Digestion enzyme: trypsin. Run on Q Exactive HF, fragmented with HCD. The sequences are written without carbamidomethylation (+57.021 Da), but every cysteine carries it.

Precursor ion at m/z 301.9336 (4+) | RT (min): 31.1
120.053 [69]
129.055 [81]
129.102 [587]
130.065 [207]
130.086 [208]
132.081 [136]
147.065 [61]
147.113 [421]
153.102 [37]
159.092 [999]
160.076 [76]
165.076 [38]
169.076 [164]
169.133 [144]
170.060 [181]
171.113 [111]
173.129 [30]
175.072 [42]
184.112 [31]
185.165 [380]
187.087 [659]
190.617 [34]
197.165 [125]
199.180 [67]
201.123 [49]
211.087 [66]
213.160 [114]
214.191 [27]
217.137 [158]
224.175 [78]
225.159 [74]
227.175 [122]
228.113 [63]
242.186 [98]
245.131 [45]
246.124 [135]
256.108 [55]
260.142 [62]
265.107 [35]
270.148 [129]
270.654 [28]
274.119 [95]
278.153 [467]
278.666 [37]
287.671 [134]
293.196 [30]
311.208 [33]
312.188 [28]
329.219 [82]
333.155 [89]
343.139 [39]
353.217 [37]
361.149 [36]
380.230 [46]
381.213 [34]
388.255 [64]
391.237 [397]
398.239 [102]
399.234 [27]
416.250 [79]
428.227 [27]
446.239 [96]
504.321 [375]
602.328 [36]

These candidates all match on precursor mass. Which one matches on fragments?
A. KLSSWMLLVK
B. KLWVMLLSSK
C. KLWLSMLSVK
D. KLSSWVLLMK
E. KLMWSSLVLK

D = KLSSWVLLMK. The b and y ion matches total 5 for A, 2 for B, 2 for C, 8 for D and 2 for E.

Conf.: 99%
Explained peaks: y1-H2O+ 129.102, y1-NH3+ 130.086, y1+ 147.113, immonium W 159.092, LS-CO internal 173.129, SS internal 175.072, VL-CO internal 185.165, LL-CO internal 199.180, LS internal 201.123, VL internal 213.160, a2+ 214.191, LM-CO internal 217.137, b2-H2O+ 224.175, b2-NH3+ 225.159, LL internal 227.175, b2+ 242.186, LM internal 245.131, SW-CO internal 246.124, SW-H2O internal 256.108, y2-H2O+ 260.142, SW internal 274.119, y2+ 278.153, b3-H2O+ 311.208, b3-NH3+ 312.188, b3+ 329.219, SSW-H2O internal 343.139, SSW internal 361.149, a4+ 388.255, y3+ 391.237, b4-H2O+ 398.239, b7-NH3++ 399.234, b4+ 416.250, y4+ 504.321, b5+ 602.328